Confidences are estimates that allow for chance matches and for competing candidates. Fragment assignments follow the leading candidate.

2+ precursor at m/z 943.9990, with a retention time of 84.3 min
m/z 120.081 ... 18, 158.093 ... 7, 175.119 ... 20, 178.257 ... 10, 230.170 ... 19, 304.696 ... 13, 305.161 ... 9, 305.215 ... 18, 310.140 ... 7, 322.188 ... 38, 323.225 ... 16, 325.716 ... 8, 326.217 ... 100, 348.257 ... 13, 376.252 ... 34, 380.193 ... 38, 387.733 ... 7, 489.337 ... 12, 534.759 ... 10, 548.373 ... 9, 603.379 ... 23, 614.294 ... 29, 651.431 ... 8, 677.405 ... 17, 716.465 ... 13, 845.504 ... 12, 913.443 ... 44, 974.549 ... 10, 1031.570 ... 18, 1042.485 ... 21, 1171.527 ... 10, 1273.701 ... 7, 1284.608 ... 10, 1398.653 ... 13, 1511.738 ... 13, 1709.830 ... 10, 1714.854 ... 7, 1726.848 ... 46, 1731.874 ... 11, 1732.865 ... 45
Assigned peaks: 120.081 = F immonium; 158.093 = y1-NH3; 175.119 = y1; 305.161 = y2-NH3; 305.215 = tag ion; 322.188 = y2; 348.257 = a1; 376.252 = b1; 489.337 = b2; 603.379 = b3; 614.294 = y4; 716.465 = b4; 845.504 = b5; 913.443 = y7; 974.549 = b6; 1031.570 = b7; 1042.485 = y8; 1171.527 = y9; 1273.701 = b9; 1284.608 = y10; 1398.653 = y11; 1511.738 = y12
What it could be:
#1 (+304.21)-ALNLEEGIEYEFR: 0.99
Modifications: a TMTpro tag on the N-terminus
Formula: C79[13C]7H132N18[15N]2O27
Theoretical neutral mass: 1885.9746 Da
Precursor error: +4.7 ppm
From protein: Titin (Ttn, A2ASS6)
Location: 25273-25285
Order not fixed by the main ion series: I8-E9, Y10-E11

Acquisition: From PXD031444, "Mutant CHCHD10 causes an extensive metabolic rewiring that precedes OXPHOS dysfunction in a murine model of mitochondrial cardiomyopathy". The material is from Mus musculus. Recorded for this sample: material: heart. The digestion used trypsin. Instrument and fragmentation method: Orbitrap Fusion Lumos, HCD.